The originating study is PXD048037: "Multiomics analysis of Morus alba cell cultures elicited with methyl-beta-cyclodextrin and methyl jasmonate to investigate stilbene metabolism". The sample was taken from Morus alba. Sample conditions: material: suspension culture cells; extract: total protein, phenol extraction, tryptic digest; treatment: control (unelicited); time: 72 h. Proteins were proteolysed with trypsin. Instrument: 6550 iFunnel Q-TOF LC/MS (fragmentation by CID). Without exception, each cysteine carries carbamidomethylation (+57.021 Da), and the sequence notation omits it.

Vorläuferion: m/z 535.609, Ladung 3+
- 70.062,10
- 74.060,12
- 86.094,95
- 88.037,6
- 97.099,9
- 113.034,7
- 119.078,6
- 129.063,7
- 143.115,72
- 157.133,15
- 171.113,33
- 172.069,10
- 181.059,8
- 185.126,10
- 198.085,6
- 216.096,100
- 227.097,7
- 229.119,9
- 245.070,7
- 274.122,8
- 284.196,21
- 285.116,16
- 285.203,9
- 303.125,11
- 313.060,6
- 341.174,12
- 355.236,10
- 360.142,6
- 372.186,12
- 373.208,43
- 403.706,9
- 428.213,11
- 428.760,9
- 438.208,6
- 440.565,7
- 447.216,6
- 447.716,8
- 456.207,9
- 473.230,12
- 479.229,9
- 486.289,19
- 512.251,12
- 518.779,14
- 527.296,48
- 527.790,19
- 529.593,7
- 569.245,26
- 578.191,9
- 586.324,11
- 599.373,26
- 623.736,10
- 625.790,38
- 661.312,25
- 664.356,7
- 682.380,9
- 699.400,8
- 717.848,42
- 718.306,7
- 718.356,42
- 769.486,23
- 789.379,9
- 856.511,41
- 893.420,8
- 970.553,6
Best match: GILAIDESNATCGKR
P(correct): 90%
Alternative assignments: n/a
Modifications: only the fixed ones; Matched intensity: 34%; Backbone bonds with an ion: 6 of 14; Neutral mass: 1603.805 Da
Peak labels:
- 70.062,10 "unknown"
- 74.060,12 "Imm-T"
- 86.094,95 "Imm-L/I"
- 88.037,6 "unknown"
- 97.099,9 "unknown"
- 113.034,7 "unknown"
- 119.078,6 "unknown"
- 129.063,7 "unknown"
- 143.115,72 "unknown"
- 157.133,15 "unknown"
- 171.113,33 "b2"
- 172.069,10 "unknown"
- 181.059,8 "unknown"
- 185.126,10 "unknown"
- 198.085,6 "unknown"
- 216.096,100 "unknown"
- 227.097,7 "unknown"
- 229.119,9 "unknown"
- 245.070,7 "unknown"
- 274.122,8 "unknown"
- 284.196,21 "b3"
- 285.116,16 "unknown"
- 285.203,9 "y2-H2O"
- 303.125,11 "unknown"
- 313.060,6 "unknown"
- 341.174,12 "unknown"
- 355.236,10 "b4"
- 360.142,6 "unknown"
- 372.186,12 "unknown"
- 373.208,43 "unknown"
- 403.706,9 "y7²⁺"
- 428.213,11 "unknown"
- 428.760,9 "unknown"
- 438.208,6 "y8-H2O²⁺"
- 440.565,7 "unknown"
- 447.216,6 "y8²⁺"
- 447.716,8 "unknown"
- 456.207,9 "unknown"
- 473.230,12 "unknown"
- 479.229,9 "unknown"
- 486.289,19 "unknown"
- 512.251,12 "unknown"
- 518.779,14 "unknown"
- 527.296,48 "unknown"
- 527.790,19 "unknown"
- 529.593,7 "unknown"
- 569.245,26 "y10²⁺"
- 578.191,9 "unknown"
- 586.324,11 "unknown"
- 599.373,26 "unknown"
- 623.736,10 "unknown"
- 625.790,38 "y11²⁺"
- 661.312,25 "y12²⁺"
- 664.356,7 "unknown"
- 682.380,9 "unknown"
- 699.400,8 "unknown"
- 717.848,42 "y13²⁺"
- 718.306,7 "unknown"
- 718.356,42 "y13²⁺ M+1"
- 769.486,23 "unknown"
- 789.379,9 "y7-NH3"
- 856.511,41 "unknown"
- 893.420,8 "y8"
- 970.553,6 "unknown"
Probably co-isolated: TNSGIILPEK/2 at m/z 536.30, with b2 216.096, y3 373.208, y4 486.289, y5 599.373, b7 699.400, y8 856.511, y9 970.553